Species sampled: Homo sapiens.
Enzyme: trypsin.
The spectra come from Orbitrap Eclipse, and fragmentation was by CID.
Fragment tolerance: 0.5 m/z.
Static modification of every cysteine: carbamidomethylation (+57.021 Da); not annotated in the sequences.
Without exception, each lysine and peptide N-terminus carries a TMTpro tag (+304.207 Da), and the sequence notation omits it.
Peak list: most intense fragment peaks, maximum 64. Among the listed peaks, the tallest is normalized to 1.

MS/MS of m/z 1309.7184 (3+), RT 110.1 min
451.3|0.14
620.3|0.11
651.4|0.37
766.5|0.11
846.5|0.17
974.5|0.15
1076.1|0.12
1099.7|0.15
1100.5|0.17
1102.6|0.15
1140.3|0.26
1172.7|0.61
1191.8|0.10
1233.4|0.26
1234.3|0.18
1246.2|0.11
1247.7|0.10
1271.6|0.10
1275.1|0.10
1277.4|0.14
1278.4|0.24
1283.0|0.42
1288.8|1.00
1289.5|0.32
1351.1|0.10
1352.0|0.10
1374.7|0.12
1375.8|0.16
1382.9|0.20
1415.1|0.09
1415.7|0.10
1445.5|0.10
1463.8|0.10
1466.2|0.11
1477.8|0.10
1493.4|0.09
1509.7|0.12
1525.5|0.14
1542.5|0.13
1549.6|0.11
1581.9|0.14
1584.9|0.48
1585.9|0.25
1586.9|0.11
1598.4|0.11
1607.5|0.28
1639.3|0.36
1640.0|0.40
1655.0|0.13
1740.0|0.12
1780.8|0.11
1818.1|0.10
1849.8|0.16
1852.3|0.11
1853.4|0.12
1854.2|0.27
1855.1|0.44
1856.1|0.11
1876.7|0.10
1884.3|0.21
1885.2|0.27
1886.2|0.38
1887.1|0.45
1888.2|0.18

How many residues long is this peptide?
28 amino acid residues.

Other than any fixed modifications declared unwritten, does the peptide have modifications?
Yes (oxidation on M7).

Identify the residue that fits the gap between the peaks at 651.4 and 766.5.
The difference is 115.1, which corresponds to aspartate (D), residue mass 115.0.

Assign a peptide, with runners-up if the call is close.
WELLQQM[Oxidation]NVGTRPINLEPIFQGYIDSLK
How sure: 99%

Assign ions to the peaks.
451.3 y1 +K | 651.4 y3 +SL | 766.5 y4 +D | 1099.7 y7 +GYI | 1374.7 y9 +FQ | 1584.9 y11 +PI | 1076.1 y16^2 | 1233.4 y19^2 +GTR | 1283.0 y20^2 +V | 620.3 b2 +WE | 846.5 b4 +LL | 974.5 b5 +Q | 1102.6 b6 +Q | 1277.4 b19^2 | 1351.1 b20^2 +F | 1415.1 b21^2 +Q | 1639.3 b25^2 | 1585.9 y11+i

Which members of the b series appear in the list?
b2, b4, b5, b6, b19, b20, b21 and b25.

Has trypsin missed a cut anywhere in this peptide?
None were missed.